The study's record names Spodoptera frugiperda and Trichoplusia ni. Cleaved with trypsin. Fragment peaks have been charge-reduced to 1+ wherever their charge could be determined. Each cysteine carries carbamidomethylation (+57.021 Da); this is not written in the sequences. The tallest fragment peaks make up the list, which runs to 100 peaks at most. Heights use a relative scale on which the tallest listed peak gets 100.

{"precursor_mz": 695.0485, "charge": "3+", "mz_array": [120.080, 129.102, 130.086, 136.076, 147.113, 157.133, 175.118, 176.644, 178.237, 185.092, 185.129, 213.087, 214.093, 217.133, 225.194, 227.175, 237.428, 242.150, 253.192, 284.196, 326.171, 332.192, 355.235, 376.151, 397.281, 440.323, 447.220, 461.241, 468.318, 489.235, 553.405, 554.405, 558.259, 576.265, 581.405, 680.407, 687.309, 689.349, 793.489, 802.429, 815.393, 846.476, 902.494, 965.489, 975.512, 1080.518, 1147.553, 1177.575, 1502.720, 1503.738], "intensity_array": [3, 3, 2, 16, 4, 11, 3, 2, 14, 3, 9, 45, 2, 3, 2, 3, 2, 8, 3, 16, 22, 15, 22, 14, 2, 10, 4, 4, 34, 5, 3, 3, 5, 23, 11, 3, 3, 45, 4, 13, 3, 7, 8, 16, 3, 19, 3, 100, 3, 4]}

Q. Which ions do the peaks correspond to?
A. {"y(10)+": 1177.575, "PD internal": 213.087, "y(6)+": 689.349, "b(5)+": 468.318, "y(5)+": 576.265, "b(4)+": 355.235, "IPD internal": 326.171, "y(9)+": 1080.518, "Y immonium": 136.076, "y(8)+": 965.489, "LIG internal": 284.196, "y(3)+": 332.192, "PDY internal": 376.151, "y(7)+": 802.429, "b(6)+": 581.405, "a(2)+": 157.133, "a(5)+": 440.323, "b(2)+": 185.129, "y(5)-H2O+": 558.259, "IPDY internal": 489.235, "y(4)+": 447.220, "b(8)+": 793.489, "y(1)+": 147.113, "PD-CO internal": 185.092, "LI internal": 227.175, "y(1)-H2O+": 129.102, "y(13)+": 1502.720, "a(6)+": 553.405, "y(1)-NH3+": 130.086, "LIGL internal": 397.281}

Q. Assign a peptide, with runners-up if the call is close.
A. ALIGLIPDIPDYILEDGQK
Chance of being right: 0.98

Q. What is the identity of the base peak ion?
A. Peak at m/z 1177.575, assigned y(10)+: the last 10 residues (PDYILEDGQK), charge 1+.

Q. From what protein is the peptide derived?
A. VPS35 endosomal protein-sorting factor-like (LOC118267305, A0A9R0E448, Spodoptera frugiperda), residues 717 to 735; the same sequence is also encoded elsewhere (other genes: 1).